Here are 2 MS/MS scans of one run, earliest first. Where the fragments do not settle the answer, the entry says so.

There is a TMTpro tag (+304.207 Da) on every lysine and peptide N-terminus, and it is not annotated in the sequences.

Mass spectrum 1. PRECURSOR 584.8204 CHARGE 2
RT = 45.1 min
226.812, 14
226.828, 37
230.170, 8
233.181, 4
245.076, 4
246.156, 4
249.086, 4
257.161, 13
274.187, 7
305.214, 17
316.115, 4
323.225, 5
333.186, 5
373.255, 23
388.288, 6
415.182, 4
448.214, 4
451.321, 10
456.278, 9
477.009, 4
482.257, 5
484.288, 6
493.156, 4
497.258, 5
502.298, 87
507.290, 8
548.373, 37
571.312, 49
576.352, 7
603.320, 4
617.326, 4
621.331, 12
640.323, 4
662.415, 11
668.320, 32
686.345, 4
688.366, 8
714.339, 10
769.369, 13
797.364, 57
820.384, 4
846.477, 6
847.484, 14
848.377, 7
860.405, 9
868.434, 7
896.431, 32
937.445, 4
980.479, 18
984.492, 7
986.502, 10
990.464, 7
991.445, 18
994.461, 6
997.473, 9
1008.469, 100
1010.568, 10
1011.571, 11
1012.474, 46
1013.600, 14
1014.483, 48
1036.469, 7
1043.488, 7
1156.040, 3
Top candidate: unassigned
Precursor neutral mass: 1167.626 Da

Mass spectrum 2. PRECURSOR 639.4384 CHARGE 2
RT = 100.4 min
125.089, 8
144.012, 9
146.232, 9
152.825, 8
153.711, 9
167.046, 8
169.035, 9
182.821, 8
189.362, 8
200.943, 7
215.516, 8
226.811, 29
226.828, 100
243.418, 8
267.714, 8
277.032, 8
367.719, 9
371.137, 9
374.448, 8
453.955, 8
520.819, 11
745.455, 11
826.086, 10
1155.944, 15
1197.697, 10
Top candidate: no confident match
Precursor neutral mass: 1276.862 Da

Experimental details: The sample was prepared from Bdellovibrio bacteriovorus HD100. Sample details: strain: HD100 and K-12 MG1655; material: cell pellet; genotype: wild type; medium: Ca/HEPES buffer. The protein sample was treated with trypsin for digestion. These spectra were measured on Orbitrap Fusion Lumos.